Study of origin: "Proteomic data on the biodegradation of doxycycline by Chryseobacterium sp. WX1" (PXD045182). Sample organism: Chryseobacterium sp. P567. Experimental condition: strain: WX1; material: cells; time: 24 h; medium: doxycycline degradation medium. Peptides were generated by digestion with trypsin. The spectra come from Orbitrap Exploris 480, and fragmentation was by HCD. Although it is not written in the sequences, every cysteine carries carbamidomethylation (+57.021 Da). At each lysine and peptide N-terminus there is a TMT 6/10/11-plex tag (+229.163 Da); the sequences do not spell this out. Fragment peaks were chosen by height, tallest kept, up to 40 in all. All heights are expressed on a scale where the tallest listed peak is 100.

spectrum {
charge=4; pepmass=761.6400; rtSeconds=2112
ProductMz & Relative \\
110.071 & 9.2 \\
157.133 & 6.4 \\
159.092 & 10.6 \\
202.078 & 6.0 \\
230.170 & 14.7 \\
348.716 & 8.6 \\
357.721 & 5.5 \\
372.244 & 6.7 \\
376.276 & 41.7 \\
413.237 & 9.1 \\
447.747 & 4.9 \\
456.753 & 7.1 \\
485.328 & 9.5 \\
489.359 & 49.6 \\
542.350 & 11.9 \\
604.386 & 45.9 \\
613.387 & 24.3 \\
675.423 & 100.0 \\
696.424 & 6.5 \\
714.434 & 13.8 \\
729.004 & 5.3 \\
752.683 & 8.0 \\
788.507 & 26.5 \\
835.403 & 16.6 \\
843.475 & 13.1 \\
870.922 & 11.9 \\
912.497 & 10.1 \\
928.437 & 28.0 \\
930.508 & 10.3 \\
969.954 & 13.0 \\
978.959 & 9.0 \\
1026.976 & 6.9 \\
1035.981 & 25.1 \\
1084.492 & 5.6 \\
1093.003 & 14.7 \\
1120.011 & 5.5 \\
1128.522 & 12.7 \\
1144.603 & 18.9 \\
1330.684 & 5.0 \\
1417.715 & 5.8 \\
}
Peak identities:
y4	675.423
y2	489.359
y3	604.386
y1	376.276
b16²⁺	928.437
y5	788.507
b18²⁺	1035.981
b5	613.387
b10	1144.603
b14²⁺	835.403
whole tag	230.170
b19²⁺	1093.003
b6	714.434
b7	843.475
b17-H2O²⁺	969.954
b20²⁺	1128.522
b15²⁺	870.922
b4	542.350
immonium W	159.092
b8	930.508
b8-H2O	912.497
b3	485.328
immonium H	110.071
IADL internal	413.237
b17²⁺	978.959
b18-H2O²⁺	1026.976
b2	372.244
b6-H2O	696.424
b12	1417.715
b19-NH3²⁺	1084.492
b20-NH3²⁺	1120.011
b11	1330.684
Interpretation: AALGATESVDWSHDADTNNAIADLK, 99%
Molecular formula: C125[13C]8H209N33[15N]2O46 | Calculated mass: 3042.5300 Da | Backbone bonds with an ion: 21 of 24 | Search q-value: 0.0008 | Observed mass: 3042.531 Da | Order not fixed by the main ion series: A1-A2, V9-D10, H13-D14